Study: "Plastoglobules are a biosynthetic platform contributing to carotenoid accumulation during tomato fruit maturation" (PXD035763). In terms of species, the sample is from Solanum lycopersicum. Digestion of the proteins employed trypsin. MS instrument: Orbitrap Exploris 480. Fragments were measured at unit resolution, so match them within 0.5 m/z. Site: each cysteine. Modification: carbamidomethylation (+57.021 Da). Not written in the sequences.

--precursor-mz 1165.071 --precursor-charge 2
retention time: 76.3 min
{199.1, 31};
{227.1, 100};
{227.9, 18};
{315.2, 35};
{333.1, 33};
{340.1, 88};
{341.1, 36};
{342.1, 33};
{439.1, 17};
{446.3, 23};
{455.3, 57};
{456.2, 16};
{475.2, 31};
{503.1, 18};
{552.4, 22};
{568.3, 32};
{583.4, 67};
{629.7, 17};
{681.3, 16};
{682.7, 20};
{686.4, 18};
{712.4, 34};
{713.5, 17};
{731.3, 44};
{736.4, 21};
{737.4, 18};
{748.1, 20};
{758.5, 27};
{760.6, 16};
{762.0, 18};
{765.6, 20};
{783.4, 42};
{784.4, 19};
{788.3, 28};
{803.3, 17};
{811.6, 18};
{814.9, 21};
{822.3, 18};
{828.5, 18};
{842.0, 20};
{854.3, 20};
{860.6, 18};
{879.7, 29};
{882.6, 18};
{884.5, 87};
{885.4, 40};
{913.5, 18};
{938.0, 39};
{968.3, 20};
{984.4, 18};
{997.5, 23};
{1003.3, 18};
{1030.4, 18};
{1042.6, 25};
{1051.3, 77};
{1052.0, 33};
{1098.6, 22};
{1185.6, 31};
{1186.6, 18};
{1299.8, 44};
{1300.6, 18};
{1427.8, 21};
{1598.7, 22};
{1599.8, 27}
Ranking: {"LDPELYGNQNSTITAEHIEGK": "99%"}
Modified residues: none; Formula: C100H157N27O37; Monoisotopic mass: 2328.1234 Da; Matched intensity: 49%; Protein match: Linoleate 9S-lipoxygenase A (LOX1.1, P38415); Residues: 392-412; Residues the ladder does not order: L1-D2, P3-E4, E19-K21
Annotated peaks:
  315.2 y(3)-H2O
  333.1 y(3)
  446.3 y(4)
  455.3 b(4)
  456.2 b(4) iso1
  568.3 b(5)
  583.4 y(5)
  712.4 y(6)
  731.3 b(6)
  783.4 y(7)
  784.4 y(7) iso1
  788.3 b(7)
  884.5 y(8)
  885.4 y(8) iso1
  938.0 y(17)^2
  997.5 y(9)
  1030.4 b(9)
  1051.3 y(19)^2
  1098.6 y(10)
  1185.6 y(11)
  1186.6 y(11) iso1
  1299.8 y(12)
  1300.6 y(12) iso1
  1427.8 y(13)
  1598.7 y(15)
  1599.8 b(15)-H2O